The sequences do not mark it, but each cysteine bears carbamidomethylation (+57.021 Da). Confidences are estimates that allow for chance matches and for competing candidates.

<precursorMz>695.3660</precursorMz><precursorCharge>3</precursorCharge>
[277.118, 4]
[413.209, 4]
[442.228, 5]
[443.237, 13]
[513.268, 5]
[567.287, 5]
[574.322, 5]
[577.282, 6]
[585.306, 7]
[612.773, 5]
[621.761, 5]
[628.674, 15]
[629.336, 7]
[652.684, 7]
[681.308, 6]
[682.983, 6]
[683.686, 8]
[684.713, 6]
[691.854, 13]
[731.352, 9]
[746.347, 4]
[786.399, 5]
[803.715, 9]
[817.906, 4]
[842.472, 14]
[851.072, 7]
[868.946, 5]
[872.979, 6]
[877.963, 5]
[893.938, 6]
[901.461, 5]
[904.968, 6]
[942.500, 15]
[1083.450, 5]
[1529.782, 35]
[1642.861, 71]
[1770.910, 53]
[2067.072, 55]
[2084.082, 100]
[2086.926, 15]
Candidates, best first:
- EALQLFIHNK[hydroxyisobutyryl]EVYHEK: 0.35
Observed mass: 2083.076 Da
Peak identities:
[277.118, 4] [?]
[413.209, 4] [y3]
[442.228, 5] [b4]
[443.237, 13] [?]
[513.268, 5] [?]
[567.287, 5] [?]
[574.322, 5] [?]
[577.282, 6] [?]
[585.306, 7] [?]
[612.773, 5] [?]
[621.761, 5] [?]
[628.674, 15] [y14+++]
[629.336, 7] [?]
[652.684, 7] [?]
[681.308, 6] [?]
[682.983, 6] [?]
[683.686, 8] [?]
[684.713, 6] [?]
[691.854, 13] [y10++]
[731.352, 9] [?]
[746.347, 4] [?]
[786.399, 5] [?]
[803.715, 9] [?]
[817.906, 4] [?]
[842.472, 14] [?]
[851.072, 7] [?]
[868.946, 5] [?]
[872.979, 6] [?]
[877.963, 5] [?]
[893.938, 6] [?]
[901.461, 5] [?]
[904.968, 6] [b14++]
[942.500, 15] [y14++]
[1083.450, 5] [?]
[1529.782, 35] [y11]
[1642.861, 71] [y12]
[1770.910, 53] [y13]
[2067.072, 55] [?]
[2084.082, 100] [parent]
[2086.926, 15] [?]

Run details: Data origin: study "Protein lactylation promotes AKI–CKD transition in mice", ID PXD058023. organism=Mus musculus. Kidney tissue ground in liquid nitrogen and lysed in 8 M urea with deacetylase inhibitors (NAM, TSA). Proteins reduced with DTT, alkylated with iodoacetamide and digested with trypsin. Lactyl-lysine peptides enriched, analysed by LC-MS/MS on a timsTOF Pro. Sample details: material: kidney. Digestion of the proteins employed trypsin. Acquisition instrument: timsTOF Pro. Note that fragments of known charge are reported as if singly charged.